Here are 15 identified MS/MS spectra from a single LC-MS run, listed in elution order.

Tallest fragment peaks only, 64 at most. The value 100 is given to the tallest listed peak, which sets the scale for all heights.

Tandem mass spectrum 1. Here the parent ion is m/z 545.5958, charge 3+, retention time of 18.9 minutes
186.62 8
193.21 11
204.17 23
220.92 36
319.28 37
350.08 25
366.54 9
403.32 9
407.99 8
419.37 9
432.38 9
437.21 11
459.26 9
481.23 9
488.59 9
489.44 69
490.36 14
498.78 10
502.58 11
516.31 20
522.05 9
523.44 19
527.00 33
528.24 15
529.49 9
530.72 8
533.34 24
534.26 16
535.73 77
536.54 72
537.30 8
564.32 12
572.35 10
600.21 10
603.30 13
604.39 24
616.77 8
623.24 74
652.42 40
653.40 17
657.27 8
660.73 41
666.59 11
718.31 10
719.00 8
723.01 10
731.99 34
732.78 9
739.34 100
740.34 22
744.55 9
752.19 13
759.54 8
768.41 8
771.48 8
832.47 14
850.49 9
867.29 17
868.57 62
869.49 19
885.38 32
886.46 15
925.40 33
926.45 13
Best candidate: YQQLAQANDDLNNK
Reliability: 0.90
Other candidates: -
Mods: none
Annotated peaks: 407.99 is y7-H2O++, 459.26 is b8++, 516.31 is y9++ or b4-NH3+, 533.34 is b4+, 603.30 is y5+, 604.39 is b5+, 718.31 is y6+, 832.47 is y7+

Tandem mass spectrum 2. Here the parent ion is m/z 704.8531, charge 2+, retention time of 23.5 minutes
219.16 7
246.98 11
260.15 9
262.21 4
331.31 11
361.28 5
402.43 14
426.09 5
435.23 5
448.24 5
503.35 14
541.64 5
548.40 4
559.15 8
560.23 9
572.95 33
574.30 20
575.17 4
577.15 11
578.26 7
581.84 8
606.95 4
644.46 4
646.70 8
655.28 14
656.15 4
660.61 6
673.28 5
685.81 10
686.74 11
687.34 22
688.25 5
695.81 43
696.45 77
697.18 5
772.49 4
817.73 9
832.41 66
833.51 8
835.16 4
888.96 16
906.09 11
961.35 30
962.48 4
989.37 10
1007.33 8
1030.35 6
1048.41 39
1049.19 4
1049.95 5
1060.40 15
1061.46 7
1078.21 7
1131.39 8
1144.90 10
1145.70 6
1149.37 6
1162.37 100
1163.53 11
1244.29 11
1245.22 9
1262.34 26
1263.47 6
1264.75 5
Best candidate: VFNSEEEATAAIK
Reliability: 0.99
Other candidates: -
Mods: none
Protein match: Dihydroxy-acid dehydratase (ilvD, A0ABY6HBK0)
Annotated peaks: 219.16 is a2+, 246.98 is b2+, 260.15 is y2+, 331.31 is y3+, 361.28 is b3+, 402.43 is y4+, 448.24 is b4+, 503.35 is y5+, 559.15 is b5-H2O+, 560.23 is b5-NH3+, 572.95 is y11-H2O++, 574.30 is y6+, 575.17 is y6+ iso1, 577.15 is b5+, 581.84 is y11++, 655.28 is y12++, 695.81 is precursor-H2O++, 832.41 is y8+, 833.51 is y8+ iso1, 835.16 is b7+, 906.09 is b8+, 961.35 is y9+, 962.48 is y9+ iso1, 989.37 is b9-H2O+, 1007.33 is b9+, 1030.35 is y10-H2O+, 1048.41 is y10+, 1060.40 is b10-H2O+, 1078.21 is b10+, 1131.39 is b11-H2O+, 1149.37 is b11+, 1162.37 is y11+, 1163.53 is y11+ iso1, 1262.34 is b12+, 1263.47 is b12+ iso1

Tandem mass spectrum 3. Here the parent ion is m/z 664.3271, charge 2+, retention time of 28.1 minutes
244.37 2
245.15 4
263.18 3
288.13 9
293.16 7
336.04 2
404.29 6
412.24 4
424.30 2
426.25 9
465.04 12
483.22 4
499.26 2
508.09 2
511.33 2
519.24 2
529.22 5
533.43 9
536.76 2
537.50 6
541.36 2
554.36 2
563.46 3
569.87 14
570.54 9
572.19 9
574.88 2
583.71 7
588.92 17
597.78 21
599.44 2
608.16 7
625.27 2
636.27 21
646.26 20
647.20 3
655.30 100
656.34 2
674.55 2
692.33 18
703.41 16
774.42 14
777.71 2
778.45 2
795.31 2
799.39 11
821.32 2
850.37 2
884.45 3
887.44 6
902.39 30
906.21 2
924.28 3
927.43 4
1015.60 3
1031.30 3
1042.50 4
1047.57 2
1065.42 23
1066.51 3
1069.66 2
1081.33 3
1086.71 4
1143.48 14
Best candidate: ALTDKYPIYED
Reliability: 0.99
Other candidates: -
Mods: none
Protein match: Serine hydroxymethyltransferase (glyA, A0A136WFK1)
Annotated peaks: 245.15 is y2-H2O+, 263.18 is y2+, 426.25 is y3+, 511.33 is b5-H2O+, 529.22 is b5+, 533.43 is b9++, 572.19 is y9++, 597.78 is b10++, 636.27 is y5+, 655.30 is precursor-H2O++, 692.33 is b6+, 799.39 is y6+, 884.45 is b8-H2O+, 902.39 is b8+, 927.43 is y7+, 1042.50 is y8+, 1047.57 is b9-H2O+, 1065.42 is b9+, 1066.51 is b9+ iso1, 1143.48 is y9+

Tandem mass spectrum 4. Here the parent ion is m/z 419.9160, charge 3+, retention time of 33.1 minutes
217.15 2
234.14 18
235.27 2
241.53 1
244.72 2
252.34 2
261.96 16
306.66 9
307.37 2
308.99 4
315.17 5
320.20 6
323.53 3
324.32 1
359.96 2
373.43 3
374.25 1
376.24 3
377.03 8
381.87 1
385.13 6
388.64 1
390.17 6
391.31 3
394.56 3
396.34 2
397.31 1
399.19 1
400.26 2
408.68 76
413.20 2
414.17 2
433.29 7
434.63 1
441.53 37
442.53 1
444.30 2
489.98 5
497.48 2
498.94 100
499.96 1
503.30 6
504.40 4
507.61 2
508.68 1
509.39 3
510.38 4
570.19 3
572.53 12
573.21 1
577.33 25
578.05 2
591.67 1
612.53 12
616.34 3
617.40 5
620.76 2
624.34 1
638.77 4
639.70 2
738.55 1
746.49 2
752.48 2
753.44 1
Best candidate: NFDLRPAAIIK
Reliability: 0.99
Other candidates: -
Mods: none
Protein match: S-adenosylmethionine synthase (metK, A0A136WBY3)
Annotated peaks: 234.14 is a2+, 261.96 is b2+, 306.66 is y6++, 323.53 is b5++, 377.03 is b3+, 441.53 is y8++, 498.94 is y9++, 572.53 is y10++, 612.53 is y6+

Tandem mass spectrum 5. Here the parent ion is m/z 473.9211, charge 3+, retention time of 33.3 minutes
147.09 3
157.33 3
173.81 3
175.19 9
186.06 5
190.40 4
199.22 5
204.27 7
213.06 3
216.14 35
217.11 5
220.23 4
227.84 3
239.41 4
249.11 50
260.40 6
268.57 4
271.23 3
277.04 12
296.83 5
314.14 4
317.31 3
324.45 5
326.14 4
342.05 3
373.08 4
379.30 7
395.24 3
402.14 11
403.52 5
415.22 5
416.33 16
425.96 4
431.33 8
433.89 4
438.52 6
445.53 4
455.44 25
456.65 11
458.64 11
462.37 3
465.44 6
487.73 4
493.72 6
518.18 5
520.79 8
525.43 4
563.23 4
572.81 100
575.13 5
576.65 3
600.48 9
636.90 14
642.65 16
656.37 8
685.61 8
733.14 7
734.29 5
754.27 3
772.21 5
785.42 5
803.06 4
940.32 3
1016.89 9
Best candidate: FEDLLNLDNAKK
Reliability: 0.90
Other candidates: -
Mods: none
Protein match: Adenylosuccinate synthetase (purA, A0A5D0WUW0)
Annotated peaks: 147.09 is y1+, 249.11 is a2+, 277.04 is b2+, 402.14 is y7++, 458.64 is y8++, 572.81 is y10++, 600.48 is b5-H2O+, 636.90 is y11++

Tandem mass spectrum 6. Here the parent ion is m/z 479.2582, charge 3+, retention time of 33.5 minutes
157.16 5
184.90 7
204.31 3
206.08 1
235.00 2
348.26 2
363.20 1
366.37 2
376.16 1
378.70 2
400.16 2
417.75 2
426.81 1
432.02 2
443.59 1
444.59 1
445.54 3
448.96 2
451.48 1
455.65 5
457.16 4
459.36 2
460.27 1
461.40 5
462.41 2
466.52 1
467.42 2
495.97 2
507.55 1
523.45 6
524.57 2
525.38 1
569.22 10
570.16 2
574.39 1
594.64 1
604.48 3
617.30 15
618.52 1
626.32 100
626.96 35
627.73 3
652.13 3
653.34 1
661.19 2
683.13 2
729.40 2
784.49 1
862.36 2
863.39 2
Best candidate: ALNFKPIEGFDGK
Reliability: 0.99
Other candidates: -
Mods: none
Annotated peaks: 157.16 is a2+, 184.90 is b2+, 455.65 is y12+++, 457.16 is b8++, 495.97 is y9++, 569.22 is y10++, 617.30 is b11++ or y11-H2O++, 626.32 is y11++, 652.13 is y6+, 862.36 is y8+

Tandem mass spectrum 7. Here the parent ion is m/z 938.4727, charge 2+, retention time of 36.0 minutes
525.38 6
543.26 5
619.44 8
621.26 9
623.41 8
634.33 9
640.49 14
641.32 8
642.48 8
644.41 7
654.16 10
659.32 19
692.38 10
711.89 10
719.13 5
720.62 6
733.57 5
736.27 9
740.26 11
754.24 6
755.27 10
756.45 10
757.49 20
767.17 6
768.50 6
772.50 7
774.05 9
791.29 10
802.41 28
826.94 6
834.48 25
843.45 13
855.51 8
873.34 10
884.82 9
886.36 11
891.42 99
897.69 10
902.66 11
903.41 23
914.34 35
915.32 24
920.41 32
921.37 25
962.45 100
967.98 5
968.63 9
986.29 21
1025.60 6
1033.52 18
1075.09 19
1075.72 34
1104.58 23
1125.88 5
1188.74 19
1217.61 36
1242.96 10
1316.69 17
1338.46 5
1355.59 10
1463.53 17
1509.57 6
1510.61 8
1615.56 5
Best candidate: DTNDNVLAAGTAVIATSDK
Reliability: 0.90
Other candidates: -
Mods: none
Protein match: Clostridial hydrophobic W (FXB42_07820, A0A5D0WNU2)
Annotated peaks: 543.26 is b5-NH3+, 634.33 is y6+, 659.32 is b6+, 733.57 is y7+, 754.24 is b7-H2O+, 755.27 is b7-NH3+, 772.50 is b7+, 843.45 is b8+, 886.36 is a9+, 914.34 is b9+, 915.32 is b9+ iso1, 962.45 is y10+, 1033.52 is y11+, 1104.58 is y12+, 1217.61 is y13+, 1316.69 is y14+, 1338.46 is b14-NH3+, 1355.59 is b14+, 1509.57 is b16-H2O+, 1510.61 is b16-NH3+

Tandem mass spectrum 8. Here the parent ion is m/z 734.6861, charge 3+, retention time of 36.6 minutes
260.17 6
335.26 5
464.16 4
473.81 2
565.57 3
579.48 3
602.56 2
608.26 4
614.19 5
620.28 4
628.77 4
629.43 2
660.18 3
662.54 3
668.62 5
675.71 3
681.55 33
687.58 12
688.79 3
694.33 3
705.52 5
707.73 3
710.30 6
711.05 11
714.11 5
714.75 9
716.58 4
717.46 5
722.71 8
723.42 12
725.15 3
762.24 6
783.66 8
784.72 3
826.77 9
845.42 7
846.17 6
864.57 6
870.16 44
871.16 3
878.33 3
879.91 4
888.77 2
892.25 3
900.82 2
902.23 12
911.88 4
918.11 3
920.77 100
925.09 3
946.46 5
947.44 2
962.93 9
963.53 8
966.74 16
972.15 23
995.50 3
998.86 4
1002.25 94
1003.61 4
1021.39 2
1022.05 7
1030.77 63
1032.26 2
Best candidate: AAGYTSEM[Oxidation]IDDSLESLKDIK
Reliability: 0.90
Other candidates: -
Mods: oxidation on M8
Protein match: Copper amine oxidase-like N-terminal domain-containing protein (CLNEO_20600, A0A136WDV8)
Annotated peaks: 260.17 is y2+, 464.16 is b5+, 681.55 is y18-H2O+++, 687.58 is y18+++, 711.05 is y19+++, 826.77 is y14++, 870.16 is y15++, 920.77 is y16++, 962.93 is b18-H2O++, 972.15 is b18++, 1002.25 is y17++, 1030.77 is y18++

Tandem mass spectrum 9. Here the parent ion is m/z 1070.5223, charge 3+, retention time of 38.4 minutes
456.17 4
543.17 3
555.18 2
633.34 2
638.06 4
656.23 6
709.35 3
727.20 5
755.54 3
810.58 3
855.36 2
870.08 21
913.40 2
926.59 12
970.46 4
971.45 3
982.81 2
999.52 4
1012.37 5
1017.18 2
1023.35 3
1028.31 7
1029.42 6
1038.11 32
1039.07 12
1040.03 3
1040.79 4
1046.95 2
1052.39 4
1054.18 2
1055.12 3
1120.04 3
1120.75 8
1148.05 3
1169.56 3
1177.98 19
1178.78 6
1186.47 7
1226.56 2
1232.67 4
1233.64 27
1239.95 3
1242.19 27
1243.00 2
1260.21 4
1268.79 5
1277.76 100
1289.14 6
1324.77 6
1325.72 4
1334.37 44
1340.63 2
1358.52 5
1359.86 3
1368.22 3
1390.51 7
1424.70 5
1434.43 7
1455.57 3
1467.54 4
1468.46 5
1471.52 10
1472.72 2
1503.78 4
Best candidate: AAAESLLAQDC[Carbamidomethyl]DIITQHADSAGPQLAAESAGK
Reliability: 0.99
Other candidates: -
Mods: carbamidomethylation on C11
Protein match: Purine-binding protein (CLNEO_05690, A0A136WJ53)
Annotated peaks: 543.17 is b6+, 656.23 is b7+, 727.20 is b8+, 855.36 is b9+, 870.08 is y18++, 926.59 is y19++, 970.46 is b10+, 982.81 is y20++, 1012.37 is b19++, 1028.31 is y11+, 1029.42 is y11+ iso1, 1120.04 is b22++, 1120.75 is y22++, 1177.98 is y23++, 1186.47 is y13+, 1233.64 is y24-NH3++, 1242.19 is y24++, 1277.76 is y25++, 1289.14 is b25++, 1334.37 is y26++, 1358.52 is b13+, 1390.51 is y27++, 1424.70 is b28++, 1471.52 is b14+

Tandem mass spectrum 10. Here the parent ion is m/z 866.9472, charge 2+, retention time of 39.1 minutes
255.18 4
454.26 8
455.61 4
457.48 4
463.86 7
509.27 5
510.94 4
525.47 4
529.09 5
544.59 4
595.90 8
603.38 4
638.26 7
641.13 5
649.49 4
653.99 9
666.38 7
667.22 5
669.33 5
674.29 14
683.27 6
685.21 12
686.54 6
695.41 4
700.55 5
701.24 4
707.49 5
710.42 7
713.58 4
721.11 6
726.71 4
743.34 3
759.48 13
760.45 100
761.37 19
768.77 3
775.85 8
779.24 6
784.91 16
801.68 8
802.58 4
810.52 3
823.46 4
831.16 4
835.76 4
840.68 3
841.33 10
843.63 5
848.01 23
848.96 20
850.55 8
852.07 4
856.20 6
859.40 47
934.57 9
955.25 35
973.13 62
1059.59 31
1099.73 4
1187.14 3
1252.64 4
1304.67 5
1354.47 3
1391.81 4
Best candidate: AGEVDMASIVPSLTSQK
Reliability: 0.90
Other candidates: -
Mods: none
Annotated peaks: 454.26 is b5-H2O+, 603.38 is b6+, 674.29 is b7+, 760.45 is y7+, 859.40 is y8+, 1059.59 is y10+, 1252.64 is b13-H2O+

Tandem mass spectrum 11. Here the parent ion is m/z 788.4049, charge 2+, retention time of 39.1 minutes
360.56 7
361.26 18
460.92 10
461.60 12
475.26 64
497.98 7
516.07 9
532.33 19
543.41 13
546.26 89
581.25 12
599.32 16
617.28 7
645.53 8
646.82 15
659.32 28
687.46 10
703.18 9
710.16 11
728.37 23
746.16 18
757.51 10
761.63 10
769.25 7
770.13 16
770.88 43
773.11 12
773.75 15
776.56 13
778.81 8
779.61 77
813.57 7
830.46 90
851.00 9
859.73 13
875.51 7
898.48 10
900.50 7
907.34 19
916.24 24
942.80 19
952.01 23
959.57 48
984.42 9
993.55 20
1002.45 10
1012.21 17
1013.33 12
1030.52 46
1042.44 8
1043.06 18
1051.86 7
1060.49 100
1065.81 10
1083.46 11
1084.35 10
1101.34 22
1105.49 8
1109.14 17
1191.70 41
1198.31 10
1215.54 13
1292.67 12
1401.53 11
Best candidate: LGLTMTEGNIANWR
Reliability: 0.99
Other candidates: -
Mods: none
Annotated peaks: 361.26 is y2+, 475.26 is y3+, 546.26 is y4+, 599.32 is b6-H2O+, 617.28 is b6+, 646.82 is y11++, 659.32 is y5+, 728.37 is b7-H2O+, 779.61 is precursor-H2O++, 830.46 is y7+, 900.50 is b9-NH3+, 959.57 is y8+, 1030.52 is b10+, 1042.44 is y9-H2O+, 1060.49 is y9+, 1083.46 is b11-H2O+, 1191.70 is y10+, 1215.54 is b12+, 1292.67 is y11+, 1401.53 is b13+

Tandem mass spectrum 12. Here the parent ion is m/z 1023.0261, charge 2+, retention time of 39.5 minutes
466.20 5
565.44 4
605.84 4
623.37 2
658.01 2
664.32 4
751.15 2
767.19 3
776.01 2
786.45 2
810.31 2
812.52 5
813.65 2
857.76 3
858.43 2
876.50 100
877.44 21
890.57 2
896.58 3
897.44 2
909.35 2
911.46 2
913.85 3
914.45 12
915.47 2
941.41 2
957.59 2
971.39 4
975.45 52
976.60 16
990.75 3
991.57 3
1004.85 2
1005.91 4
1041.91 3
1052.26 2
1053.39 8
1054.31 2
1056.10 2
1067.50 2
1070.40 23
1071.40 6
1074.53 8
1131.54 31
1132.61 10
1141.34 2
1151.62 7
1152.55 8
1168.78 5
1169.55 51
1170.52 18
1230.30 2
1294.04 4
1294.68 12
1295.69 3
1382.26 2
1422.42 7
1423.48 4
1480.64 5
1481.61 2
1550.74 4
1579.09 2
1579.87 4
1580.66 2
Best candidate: LFAYQQYGVVPDVVTM[Oxidation]AK
Reliability: 0.99
Other candidates: -
Mods: oxidation on M16
Annotated peaks: 466.20 is y4+, 623.37 is b5+, 664.32 is y6+, 858.43 is y8-H2O+, 876.50 is y8+, 877.44 is y8+ iso1, 914.45 is b7+, 915.47 is b7+ iso1, 971.39 is b8+, 975.45 is y9+, 976.60 is y9+ iso1, 1053.39 is b9-NH3+, 1054.31 is b9-NH3+ iso1, 1070.40 is b9+, 1071.40 is b9+ iso1, 1074.53 is y10+, 1131.54 is y11+, 1132.61 is y11+ iso1, 1151.62 is b10-H2O+, 1152.55 is b10-NH3+, 1169.55 is b10+, 1170.52 is b10+ iso1, 1294.68 is y12+, 1295.69 is y12+ iso1, 1480.64 is b13+, 1481.61 is b13+ iso1, 1550.74 is y14+, 1579.87 is b14+

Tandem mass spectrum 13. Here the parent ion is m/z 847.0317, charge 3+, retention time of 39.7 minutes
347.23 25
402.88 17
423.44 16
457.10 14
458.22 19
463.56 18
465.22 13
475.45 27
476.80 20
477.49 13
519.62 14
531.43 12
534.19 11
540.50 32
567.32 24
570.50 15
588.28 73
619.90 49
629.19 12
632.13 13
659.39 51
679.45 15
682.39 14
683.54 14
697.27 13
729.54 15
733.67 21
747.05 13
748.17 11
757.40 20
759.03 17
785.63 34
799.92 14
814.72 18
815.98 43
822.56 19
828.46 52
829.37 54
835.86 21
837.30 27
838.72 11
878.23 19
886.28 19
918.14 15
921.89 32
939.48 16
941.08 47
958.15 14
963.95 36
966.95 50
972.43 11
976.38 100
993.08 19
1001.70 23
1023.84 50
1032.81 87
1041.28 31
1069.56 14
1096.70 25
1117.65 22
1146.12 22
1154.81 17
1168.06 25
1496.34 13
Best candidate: AEDSFFSGTSDDDITEYAIQDGR
Reliability: 0.90
Other candidates: -
Mods: none
Protein match: Copper amine oxidase-like N-terminal domain-containing protein (CLNEO_20600, A0A136WDV8)
Annotated peaks: 347.23 is y3+, 458.22 is y4-NH3+, 475.45 is y4+, 588.28 is y5+, 659.39 is y6+, 697.27 is b6+, 747.05 is y13-H2O++, 822.56 is y7+, 921.89 is y17++, 941.08 is b17++, 976.38 is b18++, 1023.84 is b19-H2O++, 1032.81 is b19++, 1154.81 is b21++

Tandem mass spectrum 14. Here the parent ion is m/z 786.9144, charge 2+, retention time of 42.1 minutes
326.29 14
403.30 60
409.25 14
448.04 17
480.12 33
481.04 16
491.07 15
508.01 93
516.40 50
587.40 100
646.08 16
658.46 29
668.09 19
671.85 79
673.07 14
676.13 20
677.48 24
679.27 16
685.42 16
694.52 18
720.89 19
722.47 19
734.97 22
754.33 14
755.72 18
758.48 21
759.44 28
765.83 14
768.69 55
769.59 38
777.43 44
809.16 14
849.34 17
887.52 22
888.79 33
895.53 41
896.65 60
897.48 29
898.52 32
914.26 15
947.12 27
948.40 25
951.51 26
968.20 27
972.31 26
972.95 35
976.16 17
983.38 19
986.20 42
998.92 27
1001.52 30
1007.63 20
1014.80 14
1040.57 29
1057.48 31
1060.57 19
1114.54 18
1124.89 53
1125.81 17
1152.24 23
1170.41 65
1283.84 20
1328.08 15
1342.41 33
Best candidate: NLAC[Carbamidomethyl]IIETAAINNR
Reliability: 0.99
Other candidates: -
Mods: carbamidomethylation on C4
Protein match: HPr kinase/phosphorylase (hprK, A0A5D0WPD7)
Annotated peaks: 403.30 is y3+, 516.40 is y4+, 587.40 is y5+, 658.46 is y6+, 685.42 is b6+, 759.44 is y7+, 777.43 is precursor-H2O++, 888.79 is y8+, 1001.52 is y9+, 1040.57 is b10-NH3+, 1057.48 is b10+, 1114.54 is y10+

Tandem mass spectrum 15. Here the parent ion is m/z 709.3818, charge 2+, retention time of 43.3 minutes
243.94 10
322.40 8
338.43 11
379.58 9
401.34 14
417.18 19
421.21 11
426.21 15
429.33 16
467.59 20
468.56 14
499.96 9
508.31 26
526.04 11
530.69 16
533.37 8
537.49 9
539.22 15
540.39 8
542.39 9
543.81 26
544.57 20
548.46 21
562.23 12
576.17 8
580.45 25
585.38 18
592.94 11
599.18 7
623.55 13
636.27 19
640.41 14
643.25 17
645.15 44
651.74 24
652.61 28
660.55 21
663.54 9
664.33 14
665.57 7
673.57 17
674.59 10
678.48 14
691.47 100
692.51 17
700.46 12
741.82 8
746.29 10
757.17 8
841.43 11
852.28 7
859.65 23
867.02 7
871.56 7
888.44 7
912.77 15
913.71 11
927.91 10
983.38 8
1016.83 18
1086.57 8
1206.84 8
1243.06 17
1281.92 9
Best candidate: TTENLSELLEIR
Reliability: 0.90
Other candidates: -
Mods: none
Protein match: Lysine--tRNA ligase (lysS, A0ABY6HCP5)
Annotated peaks: 417.18 is y3+, 429.33 is b4-NH3+, 542.39 is b5-NH3+, 543.81 is y9++, 643.25 is y5+, 700.46 is precursor-H2O++, 859.65 is y7+, 871.56 is b8-NH3+, 888.44 is b8+, 983.38 is b9-H2O+, 1086.57 is y9+

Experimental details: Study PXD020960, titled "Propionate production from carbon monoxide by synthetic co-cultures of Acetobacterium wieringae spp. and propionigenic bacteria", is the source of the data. Organisms in this study: Acetobacterium wieringae and Anaerotignum neopropionicum DSM 3847. Recorded for this sample: strain: Acetobacterium wieringae strain JM + Anaerotignum neopropionicum DSM 3847; material: cell pellet; treatment: carbon monoxide with 20 mM acetate; medium: basal medium with 1 mM formate, 0.1 g/L yeast extract, 20 mM acetate, CO/N2/CO2 (50:30:20) headspace; time: day 15; extract: SDS lysate, in-gel trypsin digest; fraction: gel slice 2. Digestion: trypsin. Recorded with CID fragmentation (instrument: LTQ Orbitrap). Expect fragment mass errors of up to 0.5 m/z.